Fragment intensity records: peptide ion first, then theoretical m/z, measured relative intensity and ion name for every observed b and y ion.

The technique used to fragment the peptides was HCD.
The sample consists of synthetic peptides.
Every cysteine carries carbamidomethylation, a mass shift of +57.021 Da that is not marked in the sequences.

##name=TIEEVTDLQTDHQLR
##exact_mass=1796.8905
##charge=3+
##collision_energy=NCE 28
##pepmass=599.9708
m/z (Th), Intensity, Annotation
175.119, 7, y(1)
215.139, 27, b(2)
288.203, 2, y(2)
344.182, 2, b(3)
416.262, 4, y(3)
473.224, 2, b(4)
505.773, 9, y(8)^2
553.320, 8, y(4)
563.286, 7, y(9)^2
613.810, 40, y(10)^2
663.344, 29, y(11)^2
668.347, 6, y(5)
727.865, 23, y(12)^2
769.395, 17, y(6)
792.387, 100, y(13)^2
848.929, 2, y(14)^2
897.454, 14, y(7)
1010.538, 10, y(8)
1125.565, 8, y(9)
1226.612, 12, y(10)

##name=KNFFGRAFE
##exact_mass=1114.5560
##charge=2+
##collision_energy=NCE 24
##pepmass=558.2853
m/z (Th), Intensity, Annotation
148.060, 37, y(1)
243.145, 11, b(2)
295.129, 5, y(2)
375.706, 2, b(6)^2
390.214, 11, b(3)
411.224, 4, b(7)^2
437.216, 2, y(7)^2
484.759, 22, b(8)^2
522.267, 3, y(4)
537.282, 5, b(4)
579.289, 24, y(5)
726.357, 34, y(6)
821.442, 3, b(7)
873.425, 55, y(7)
987.468, 100, y(8)

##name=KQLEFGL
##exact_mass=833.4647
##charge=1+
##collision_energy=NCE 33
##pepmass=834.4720
m/z (Th), Intensity, Annotation
132.102, 7, y(1)
189.123, 29, y(2)
257.161, 65, b(2)
336.192, 90, y(3)
370.245, 100, b(3)
465.234, 13, y(4)
499.287, 84, b(4)
578.318, 13, y(5)
646.356, 63, b(5)
703.377, 20, b(6)
706.377, 9, y(6)

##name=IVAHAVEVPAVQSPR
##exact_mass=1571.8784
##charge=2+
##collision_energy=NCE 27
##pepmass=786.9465
m/z (Th), Intensity, Annotation
175.119, 5, y(1)
213.160, 5, b(2)
272.172, 3, y(2)
284.197, 4, b(3)
359.204, 5, y(3)
421.256, 29, b(4)
487.262, 7, y(4)
492.293, 63, b(5)
591.361, 38, b(6)
645.352, 62, y(12)^2
680.870, 55, y(13)^2
720.404, 27, b(7)
730.404, 10, y(14)^2
754.421, 100, y(7)
819.472, 40, b(8)
853.489, 31, y(8)
982.532, 66, y(9)
1081.600, 76, y(10)
1152.637, 72, y(11)
1289.696, 6, y(12)
1360.733, 6, y(13)

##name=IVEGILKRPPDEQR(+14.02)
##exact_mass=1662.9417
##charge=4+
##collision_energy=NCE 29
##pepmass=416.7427
m/z (Th), Intensity, Annotation
189.135, 5, y(1)
213.160, 4, b(2)
317.193, 11, y(2)
378.188, 1, y(6)^2
384.888, 6, y(9)^3
399.224, 1, b(4)
422.582, 4, y(10)^3
441.589, 27, y(11)^3
446.236, 10, y(3)
456.238, 14, y(7)^2
484.604, 31, y(12)^3
517.626, 44, y(13)^3
520.286, 35, y(8)^2
576.828, 65, y(9)^2
633.370, 10, y(10)^2
658.315, 2, y(5)
661.881, 100, y(11)^2
726.402, 42, y(12)^2
755.368, 10, y(6)

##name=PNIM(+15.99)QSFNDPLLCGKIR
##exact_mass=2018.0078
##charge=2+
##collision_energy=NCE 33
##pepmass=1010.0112
m/z (Th), Intensity, Annotation
175.119, 11, y(1)
212.103, 33, b(2)
288.203, 5, y(2)
325.187, 13, b(3)
472.222, 12, b(4)
473.319, 5, y(4)
593.324, 5, y(10)^2
633.350, 14, y(5)
687.313, 4, b(6)
746.434, 10, y(6)
834.381, 4, b(7)
956.571, 100, y(8)
1063.451, 6, b(9)
1071.598, 9, y(9)
1185.641, 11, y(10)
1332.709, 18, y(11)
1419.741, 20, y(12)
1547.800, 12, y(13)